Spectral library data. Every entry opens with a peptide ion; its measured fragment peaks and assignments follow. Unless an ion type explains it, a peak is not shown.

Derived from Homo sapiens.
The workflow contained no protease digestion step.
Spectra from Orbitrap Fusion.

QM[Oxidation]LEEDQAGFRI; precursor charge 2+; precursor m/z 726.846
259.074 4 b2-NH3+
492.294 2 y4+
563.332 2 y5+
652.784 1 b11-NH3++
661.302 2 b11++
691.386 3 y6+
806.417 2 y7+
935.455 7 y8+
1046.494 2 y9-H2O+
1064.499 9 y9+
1177.584 6 y10+
1452.678 100 prec+
Estimated probability: 99%

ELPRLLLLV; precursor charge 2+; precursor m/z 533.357
86.097 100 imm(L/I)
118.087 16 y1+
215.141 17 a2+
227.177 5 internal LL
231.172 16 y2+
243.136 10 b2+
418.277 5 b7++
694.465 9 a6+
704.446 9 b6-H2O+
706.501 8 internal PRLLLL
722.463 18 b6+
807.548 21 a7+
817.536 34 b7-H2O+
823.583 47 y7+
835.547 93 b7+
920.640 7 a8+
930.623 14 b8-H2O+
948.628 57 b8+
1065.719 35 prec+
Estimated probability: 95%

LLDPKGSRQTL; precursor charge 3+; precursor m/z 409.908
86.095 14 imm(L/I)
199.180 12 a2+
226.155 3 internal PK
227.175 7 b2+
301.162 2 internal GSR
342.202 11 b3+
386.720 1 y7-NH3++
604.341 1 y5+
643.351 1 y6-H2O+
661.363 37 y6+
772.433 2 y7-NH3+
789.457 24 y7+
868.500 3 y8-H2O+
886.509 100 y8+
983.527 1 y9-H2O+
1001.538 36 y9+
1096.612 1 b10+
1114.621 30 y10+
1227.706 43 prec+
Estimated probability: 99%